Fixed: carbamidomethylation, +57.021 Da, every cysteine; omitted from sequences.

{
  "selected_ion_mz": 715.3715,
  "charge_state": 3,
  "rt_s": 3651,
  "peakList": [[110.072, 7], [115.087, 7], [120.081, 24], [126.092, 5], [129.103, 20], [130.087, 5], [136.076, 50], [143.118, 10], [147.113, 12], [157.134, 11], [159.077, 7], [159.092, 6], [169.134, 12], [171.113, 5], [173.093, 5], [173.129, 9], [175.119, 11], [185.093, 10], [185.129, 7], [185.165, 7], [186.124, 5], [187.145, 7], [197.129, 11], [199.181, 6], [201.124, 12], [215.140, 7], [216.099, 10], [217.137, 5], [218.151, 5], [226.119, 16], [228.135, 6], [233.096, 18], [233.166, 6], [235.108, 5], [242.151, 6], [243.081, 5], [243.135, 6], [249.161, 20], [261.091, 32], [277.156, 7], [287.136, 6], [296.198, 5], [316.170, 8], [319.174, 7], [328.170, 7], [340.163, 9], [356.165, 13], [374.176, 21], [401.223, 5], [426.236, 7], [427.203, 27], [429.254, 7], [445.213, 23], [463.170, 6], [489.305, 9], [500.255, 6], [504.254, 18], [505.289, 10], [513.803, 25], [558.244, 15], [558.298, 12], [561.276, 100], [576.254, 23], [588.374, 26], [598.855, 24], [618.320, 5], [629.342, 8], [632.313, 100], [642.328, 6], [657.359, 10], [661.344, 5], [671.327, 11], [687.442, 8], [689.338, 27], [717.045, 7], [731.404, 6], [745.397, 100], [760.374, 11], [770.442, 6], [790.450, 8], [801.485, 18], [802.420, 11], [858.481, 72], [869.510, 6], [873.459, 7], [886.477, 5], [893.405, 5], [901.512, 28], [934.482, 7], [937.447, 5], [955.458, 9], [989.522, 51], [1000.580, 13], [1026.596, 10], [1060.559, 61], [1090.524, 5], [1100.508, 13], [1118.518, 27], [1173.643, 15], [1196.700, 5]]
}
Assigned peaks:
mz,ion
147.113,y1
218.151,y2
489.305,y5
588.374,y6
687.442,y7
801.485,y8
1026.596,y10
513.803,y10 2+
934.482,y17 2+
277.156,b2
642.328,b5
955.458,b8
1118.518,b9
129.103,y1-H2O
130.087,y1-NH3
201.124,y2-NH3
505.289,y10-NH3 2+
937.447,b8-H2O
1100.508,b9-H2O
249.161,a2
1090.524,a9
110.072,Imm-H
136.076,Imm-Y
Proposed peptide: YLIDHPESYPQNVVSALAK 99%
Modifications: none
Theoretical neutral mass: 2143.0950 Da
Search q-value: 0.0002
Precursor neutral mass: 2143.093 Da
Residues whose order the peaks leave open: Y1-L2, I3-H5, P6-S8, P10-Q11, S15-L17

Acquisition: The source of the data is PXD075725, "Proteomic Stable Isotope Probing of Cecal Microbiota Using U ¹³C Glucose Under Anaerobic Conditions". Experimental condition: organism: mouse cecal microbiota; treatment: 100% U-13C glucose labelling; medium: deoxygenated M9 medium with 0.3 g/L sodium thioglycolate; setting: anaerobic incubation. enzyme=trypsin. Note that the data were acquired on Orbitrap Fusion Lumos with HCD fragmentation.